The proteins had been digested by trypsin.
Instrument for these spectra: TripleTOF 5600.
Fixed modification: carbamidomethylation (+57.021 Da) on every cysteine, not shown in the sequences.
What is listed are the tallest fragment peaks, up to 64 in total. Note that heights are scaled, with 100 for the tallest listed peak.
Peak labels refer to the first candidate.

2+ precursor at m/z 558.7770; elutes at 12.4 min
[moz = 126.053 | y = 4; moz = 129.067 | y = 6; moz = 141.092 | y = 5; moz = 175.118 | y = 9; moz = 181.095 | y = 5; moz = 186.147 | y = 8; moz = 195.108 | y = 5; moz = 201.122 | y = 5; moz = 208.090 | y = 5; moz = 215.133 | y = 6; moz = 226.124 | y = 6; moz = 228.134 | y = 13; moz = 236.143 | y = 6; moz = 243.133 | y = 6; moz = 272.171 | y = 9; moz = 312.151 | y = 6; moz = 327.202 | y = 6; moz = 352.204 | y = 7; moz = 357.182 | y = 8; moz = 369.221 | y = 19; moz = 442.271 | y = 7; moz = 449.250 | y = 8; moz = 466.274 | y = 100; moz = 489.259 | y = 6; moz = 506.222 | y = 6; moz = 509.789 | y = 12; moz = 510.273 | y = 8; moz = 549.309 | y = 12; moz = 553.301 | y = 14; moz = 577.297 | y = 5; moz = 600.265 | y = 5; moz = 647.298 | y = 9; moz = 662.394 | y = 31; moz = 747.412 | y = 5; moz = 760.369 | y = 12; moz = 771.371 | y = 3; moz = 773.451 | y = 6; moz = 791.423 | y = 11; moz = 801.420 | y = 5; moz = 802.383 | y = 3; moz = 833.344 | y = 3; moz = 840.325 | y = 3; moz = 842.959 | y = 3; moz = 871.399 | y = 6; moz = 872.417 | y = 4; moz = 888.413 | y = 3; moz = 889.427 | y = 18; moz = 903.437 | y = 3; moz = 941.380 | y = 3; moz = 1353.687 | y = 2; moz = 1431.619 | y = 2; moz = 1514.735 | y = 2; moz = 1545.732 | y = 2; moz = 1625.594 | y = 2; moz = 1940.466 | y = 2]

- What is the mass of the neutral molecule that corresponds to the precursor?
  Multiplying (m/z − 1.00728) by 2 gives a neutral mass of 1115.539 Da.

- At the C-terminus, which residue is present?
  R = arginine.

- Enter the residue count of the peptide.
  10 amino acid residues.

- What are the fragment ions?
  * 175.118 = y1
* 228.134 = b3
* 243.133 = int. LE
* 272.171 = y2
* 352.204 = y3-NH3
* 357.182 = b4
* 369.221 = y3
* 449.250 = y4-NH3
* 466.274 = y4
* 509.789 = p-H3PO4++
* 549.309 = y5-H3PO4
* 553.301 = b6-H3PO4
* 647.298 = y5
* 662.394 = y6-H3PO4
* 747.412 = b8-H3PO4
* 760.369 = y6
* 871.399 = y7-H2O
* 889.427 = y7

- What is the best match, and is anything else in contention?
  GGLELT[Phospho]PPPR
Chance of being right: 99%

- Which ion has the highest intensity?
  The peak at m/z 466.274 belongs to y4, i.e. the last 4 residues (PPPR), charge 1+.

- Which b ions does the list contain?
  b3 and b4.

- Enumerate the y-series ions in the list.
  y1, y2, y3, y4, y5, y6 and y7.

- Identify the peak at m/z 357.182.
  Identity of m/z 357.182: b4 - the first 4 residues (GGLE), charge 1+.